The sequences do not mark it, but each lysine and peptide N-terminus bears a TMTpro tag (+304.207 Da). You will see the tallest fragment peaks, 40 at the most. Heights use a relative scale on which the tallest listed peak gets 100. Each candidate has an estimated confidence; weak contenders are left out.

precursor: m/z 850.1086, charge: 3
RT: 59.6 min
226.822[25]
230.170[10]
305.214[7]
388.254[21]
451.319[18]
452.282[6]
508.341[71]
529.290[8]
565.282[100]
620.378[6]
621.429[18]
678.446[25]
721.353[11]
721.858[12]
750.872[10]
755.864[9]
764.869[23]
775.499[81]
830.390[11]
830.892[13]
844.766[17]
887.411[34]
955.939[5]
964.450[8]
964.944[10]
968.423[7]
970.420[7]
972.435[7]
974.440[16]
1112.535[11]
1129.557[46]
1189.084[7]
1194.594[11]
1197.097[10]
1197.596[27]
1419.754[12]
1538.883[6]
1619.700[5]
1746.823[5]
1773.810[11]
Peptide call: FYRENDPTNSMNPGIGK (very strong)
Chemical formula: C99[13C]14H176N26[15N]4O34S | Calculated monoisotopic mass: 2547.3037 Da | Error: +0.1 ppm | Matched intensity: 75% | Observed mass: 2547.304 Da | Order taken from the database: Y2-D6, P7-N9
Peaks accounted for: {"b6^2": 565.282, "y5": 775.499, "y2": 508.341, "b6": 1129.557, "b12^2": 887.411, "y4": 678.446, "b10^2": 764.869, "y5^2": 388.254, "y3": 621.429, "y1": 451.319, "b11^2 iso1": 830.892, "b9^2 iso1": 721.858, "y11": 1419.754, "b9^2": 721.353, "b6-NH3": 1112.535, "b12": 1773.810, "b11^2": 830.390, "b14^2 iso1": 964.944, "b10-H2O^2": 755.864, "b14^2": 964.450, "whole tag": 305.214, "b1": 452.282, "b14-NH3^2": 955.939}

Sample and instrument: The sample was digested using trypsin. Analysis was carried out on Orbitrap Fusion Lumos.